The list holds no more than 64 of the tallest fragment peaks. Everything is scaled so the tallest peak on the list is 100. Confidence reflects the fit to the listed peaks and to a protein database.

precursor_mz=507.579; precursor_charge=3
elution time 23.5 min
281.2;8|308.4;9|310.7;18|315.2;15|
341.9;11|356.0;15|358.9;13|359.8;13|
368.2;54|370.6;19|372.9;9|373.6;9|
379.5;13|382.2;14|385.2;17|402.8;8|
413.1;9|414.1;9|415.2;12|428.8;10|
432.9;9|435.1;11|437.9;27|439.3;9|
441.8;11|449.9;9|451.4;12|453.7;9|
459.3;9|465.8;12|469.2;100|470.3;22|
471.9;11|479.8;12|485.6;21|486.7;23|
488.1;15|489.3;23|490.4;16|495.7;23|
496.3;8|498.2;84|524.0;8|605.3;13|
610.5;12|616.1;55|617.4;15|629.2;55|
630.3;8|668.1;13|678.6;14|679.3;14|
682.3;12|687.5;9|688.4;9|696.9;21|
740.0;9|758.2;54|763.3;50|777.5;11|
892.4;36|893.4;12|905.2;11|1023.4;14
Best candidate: DSREQFEMLTHK - secure
Modifications: none
Molecular formula: C64H101N19O22S
Calculated monoisotopic mass: 1519.7089 Da
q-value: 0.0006
Protein: Small ribosomal subunit protein uS10 (rpsJ, A0A2T5IPA1)
Protein positions: 60-71
Organism: Trichococcus patagoniensis
Measured neutral mass: 1519.715 Da
Fragment annotation:
379.5 y6^2
382.2 b6^2
385.2 y3
453.7 y7^2
469.2 y11^3
488.1 b4
498.2 y4
616.1 b5
629.2 y5
630.3 y5 13C
758.2 y6
763.3 b6
892.4 b7
893.4 b7 13C
1023.4 b8

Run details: Species: Trichococcus patagoniensis. The sample: strain: DSM 18806T; material: cells; treatment: growth at 0 °C; extract: French press lysate, in-gel tryptic digest; fraction: gel slice d. The proteins were cleaved with trypsin. Fragmentation: CID; instrument: LTQ Orbitrap. Fragment masses are of low resolution, good to about 0.5 m/z.